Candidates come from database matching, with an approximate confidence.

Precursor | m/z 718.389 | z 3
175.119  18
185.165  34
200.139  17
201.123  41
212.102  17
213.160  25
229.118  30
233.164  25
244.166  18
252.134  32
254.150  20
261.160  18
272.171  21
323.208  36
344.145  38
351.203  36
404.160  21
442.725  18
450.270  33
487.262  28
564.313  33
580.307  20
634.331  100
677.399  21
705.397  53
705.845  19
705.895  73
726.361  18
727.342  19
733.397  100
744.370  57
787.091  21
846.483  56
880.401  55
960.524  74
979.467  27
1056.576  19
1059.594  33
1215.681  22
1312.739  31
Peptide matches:
* LM[Oxidation]QQAGVPPGVVNIVFGTGPR (confidence 99%)
PTMs: oxidation on M2
Bond coverage: 11 of 20
Protein match: 2-aminomuconic semialdehyde dehydrogenase (aldh8a1, A0A8C4E694)
Species: Dicentrarchus labrax
Residues whose order the peaks leave open: L1-V7, G10-V11, G17-G19
Peak identities: 733.397 -> y7+, 634.331 -> y6+, 960.524 -> y9+, 705.895 -> y14++ isotope, 744.370 -> b7+, 846.483 -> y8+, 705.397 -> y14++, 351.203 -> int. GVPP, 185.165 -> int. IV-CO, 1059.594 -> y10+, 450.270 -> int. PPGVV, 564.313 -> int. PPGVVN, 252.134 -> int. PPG, 1312.739 -> y13+, 487.262 -> y5+, 213.160 -> int. IV, 1215.681 -> y12+, 404.160 -> int. M[Oxidation]QQ, 272.171 -> y2+, 254.150 -> int. GVP, 727.342 -> b7-NH3+, 726.361 -> b7-H2O+, 175.119 -> y1+

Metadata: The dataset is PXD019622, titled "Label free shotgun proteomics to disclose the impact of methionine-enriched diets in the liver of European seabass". The sample comes from Dicentrarchus labrax. Sample details: material: liver; time: 85 days of feeding. Digestion of the proteins employed trypsin. The peptides were measured on Q Exactive.